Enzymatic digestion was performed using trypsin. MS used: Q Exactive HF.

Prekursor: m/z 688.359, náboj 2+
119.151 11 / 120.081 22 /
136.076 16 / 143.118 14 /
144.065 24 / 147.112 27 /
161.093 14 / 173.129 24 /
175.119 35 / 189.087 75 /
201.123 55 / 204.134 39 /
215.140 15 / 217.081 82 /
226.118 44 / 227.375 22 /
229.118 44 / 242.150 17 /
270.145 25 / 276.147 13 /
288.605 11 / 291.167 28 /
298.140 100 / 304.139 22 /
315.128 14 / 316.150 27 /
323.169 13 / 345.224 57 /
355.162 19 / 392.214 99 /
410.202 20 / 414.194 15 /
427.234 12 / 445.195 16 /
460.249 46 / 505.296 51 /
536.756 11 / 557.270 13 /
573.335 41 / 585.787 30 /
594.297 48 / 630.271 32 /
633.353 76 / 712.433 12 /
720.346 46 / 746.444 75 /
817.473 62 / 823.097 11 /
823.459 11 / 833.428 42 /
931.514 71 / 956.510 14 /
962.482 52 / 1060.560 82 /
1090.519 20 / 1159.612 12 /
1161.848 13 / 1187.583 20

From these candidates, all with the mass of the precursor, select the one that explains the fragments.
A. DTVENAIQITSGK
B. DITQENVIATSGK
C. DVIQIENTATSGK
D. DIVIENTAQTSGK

Answer: A (DTVENAIQITSGK). Ion types: b and y; matched: 15 for A, 5 for B, 4 for C and 5 for D.

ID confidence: 99%
Labelled peaks: 147.11 y(1), 173.13 internal-TV-CO, 189.09 a(2), 201.12 internal-TV, 204.13 y(2), 215.14 internal-IT, 217.08 b(2), 229.12 internal-VE, 242.15 internal-IQ, 291.17 y(3), 298.14 b(3)-H2O, 315.13 internal-ENA, 316.15 b(3), 392.21 y(4), 414.19 internal-VENA, 445.20 b(4), 505.30 y(5), 630.27 b(6), 633.35 y(6), 746.44 y(7), 817.47 y(8), 931.51 y(9), 1060.56 y(10), 1159.61 y(11)